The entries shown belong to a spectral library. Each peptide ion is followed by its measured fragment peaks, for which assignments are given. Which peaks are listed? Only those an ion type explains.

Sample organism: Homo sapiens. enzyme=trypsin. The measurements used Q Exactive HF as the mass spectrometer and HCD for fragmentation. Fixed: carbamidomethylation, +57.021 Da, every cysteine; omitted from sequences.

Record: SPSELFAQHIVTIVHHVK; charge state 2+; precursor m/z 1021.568
185.092 22 = b_2
237.135 37 = int. VH
275.127 28 = int. HH
374.193 21 = int. VHH
383.159 22 = b_4-H2O
383.241 85 = y_3
401.168 48 = b_4
486.256 25 = a_5
496.246 21 = b_5-H2O
514.254 51 = b_5
520.301 77 = y_4
619.368 50 = y_5
643.308 24 = b_6-H2O
661.324 32 = b_6
830.452 33 = b_15 2+
833.505 53 = y_7
860.419 34 = b_8
898.974 53 = b_16 2+
932.569 71 = y_8
948.518 36 = b_17 2+
997.477 55 = b_9
1012.567 35 = precursor-H2O 2+
1013.058 55 = precursor-NH3 2+
1045.655 53 = y_9
1110.561 69 = b_10
1182.717 100 = y_10
1209.634 52 = b_11
1293.731 26 = y_11-NH3
1381.815 63 = y_12
1423.748 31 = b_13
1522.831 66 = b_14
1528.889 45 = y_13
1659.886 42 = b_15
ID confidence: 99%

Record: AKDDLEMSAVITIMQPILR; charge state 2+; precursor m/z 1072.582
175.119 28 = y_1
200.139 14 = b_2
201.124 16 = int. DL-CO
215.138 9 = int. IT
226.120 8 = int. QP
229.119 8 = int. DL
243.135 8 = int. LE
288.204 7 = y_2
315.168 12 = b_3
344.145 9 = int. DDL
430.195 19 = b_4
473.189 12 = int. DDLE
498.341 38 = y_4
515.287 12 = a_5
543.279 16 = b_5
626.406 16 = y_5
654.313 8 = b_6-H2O
672.321 22 = b_6
757.443 42 = y_6
803.358 23 = b_7
870.529 26 = y_7
890.387 15 = b_8
943.434 7 = b_9-H2O
971.575 82 = y_8
1032.505 9 = a_10
1042.495 9 = b_10-H2O
1060.502 37 = b_10
1063.576 10 = precursor-H2O 2+
1064.064 8 = precursor-NH3 2+
1084.660 100 = y_9
1173.588 16 = b_11
1183.730 74 = y_10
1254.765 61 = y_11
1274.638 8 = b_12
1341.798 95 = y_12
1472.839 77 = y_13
1601.880 55 = y_14
1714.965 18 = y_15
1829.981 10 = y_16
1945.029 12 = y_17
ID confidence: 99%

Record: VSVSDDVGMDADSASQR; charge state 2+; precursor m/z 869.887
159.113 9 = a_2
169.097 4 = b_2-H2O
175.119 11 = y_1
187.108 19 = b_2
268.166 14 = b_3-H2O
274.141 4 = int. SVS
318.094 12 = int. SDD
373.212 3 = b_4
389.168 5 = int. SVSD
390.213 6 = y_3
417.161 12 = int. VSDD
461.247 4 = y_4
488.236 5 = b_5
548.280 22 = y_5
585.250 11 = b_6-H2O
603.260 11 = b_6
663.307 8 = y_6
734.343 21 = y_7
849.371 27 = y_8
980.409 17 = y_9
1037.433 100 = y_10
1136.501 21 = y_11
1251.528 17 = y_12
1366.566 14 = y_13
1453.585 25 = y_14
ID confidence: 99%